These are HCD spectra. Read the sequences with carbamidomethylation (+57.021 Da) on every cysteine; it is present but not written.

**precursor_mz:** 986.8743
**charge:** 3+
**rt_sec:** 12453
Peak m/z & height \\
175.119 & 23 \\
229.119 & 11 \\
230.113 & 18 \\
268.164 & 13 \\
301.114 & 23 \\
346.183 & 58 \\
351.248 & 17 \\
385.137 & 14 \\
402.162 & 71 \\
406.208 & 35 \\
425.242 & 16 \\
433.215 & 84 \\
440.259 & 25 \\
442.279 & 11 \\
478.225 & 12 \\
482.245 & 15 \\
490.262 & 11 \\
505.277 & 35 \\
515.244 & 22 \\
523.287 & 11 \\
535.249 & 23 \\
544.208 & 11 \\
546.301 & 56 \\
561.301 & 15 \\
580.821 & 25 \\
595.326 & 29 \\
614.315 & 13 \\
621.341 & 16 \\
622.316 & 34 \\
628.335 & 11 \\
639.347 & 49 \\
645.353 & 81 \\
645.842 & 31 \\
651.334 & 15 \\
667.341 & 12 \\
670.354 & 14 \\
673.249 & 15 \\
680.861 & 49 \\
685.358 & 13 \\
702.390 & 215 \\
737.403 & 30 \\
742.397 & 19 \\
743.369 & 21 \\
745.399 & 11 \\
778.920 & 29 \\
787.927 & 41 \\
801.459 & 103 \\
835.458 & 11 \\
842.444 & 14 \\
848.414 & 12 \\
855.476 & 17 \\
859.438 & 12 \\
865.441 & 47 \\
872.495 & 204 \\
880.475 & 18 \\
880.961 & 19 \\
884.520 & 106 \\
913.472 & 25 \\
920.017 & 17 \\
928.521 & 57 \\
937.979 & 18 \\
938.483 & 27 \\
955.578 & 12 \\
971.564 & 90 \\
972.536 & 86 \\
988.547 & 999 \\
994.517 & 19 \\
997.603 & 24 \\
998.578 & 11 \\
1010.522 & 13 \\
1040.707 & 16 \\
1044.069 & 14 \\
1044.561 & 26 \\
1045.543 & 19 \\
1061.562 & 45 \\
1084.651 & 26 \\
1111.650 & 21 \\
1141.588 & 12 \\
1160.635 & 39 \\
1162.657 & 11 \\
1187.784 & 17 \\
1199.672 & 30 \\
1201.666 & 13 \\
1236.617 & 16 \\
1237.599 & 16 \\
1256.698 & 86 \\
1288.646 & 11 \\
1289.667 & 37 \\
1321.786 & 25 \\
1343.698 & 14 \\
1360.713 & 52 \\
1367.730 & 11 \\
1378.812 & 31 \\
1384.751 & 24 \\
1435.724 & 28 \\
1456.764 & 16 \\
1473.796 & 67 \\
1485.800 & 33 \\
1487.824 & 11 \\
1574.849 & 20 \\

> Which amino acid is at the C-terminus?
R (arginine).

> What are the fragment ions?
y(1) (175.119) | y(3) (346.183) | y(4) (433.215) | y(5) (546.301) | y(7) (702.390) | y(8) (801.459) | y(9) (872.495) | y(10) (971.564) | y(11) (1084.651) | y(12) (1199.672) | y(13) (1256.698) | y(14) (1384.751) | y(15) (1485.800) | y(17)(2+) (835.458) | b(7) (639.347) | b(9) (865.441) | b(11) (1061.562) | b(12) (1160.635) | b(13) (1289.667) | b(14) (1360.713) | b(15) (1473.796) | b(16) (1574.849) | y(6)-17 (628.335) | y(7)-17 (685.358) | y(9)-17 (855.476) | y(14)-17 (1367.730) | b(7)-18 (621.341) | b(7)-17 (622.316) | b(9)-17 (848.414) | b(15)-17 (1456.764) | int. GPL (268.164) | int. QGD (301.114) | int. TQGD (402.162) | int. EPVV (425.242) | int. PEPVVE (651.334)

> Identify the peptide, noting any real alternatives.
IGNSGPLPEPVVEAITQGDLVAVGVLSGNR
Estimated confidence: firm
Runners-up: none close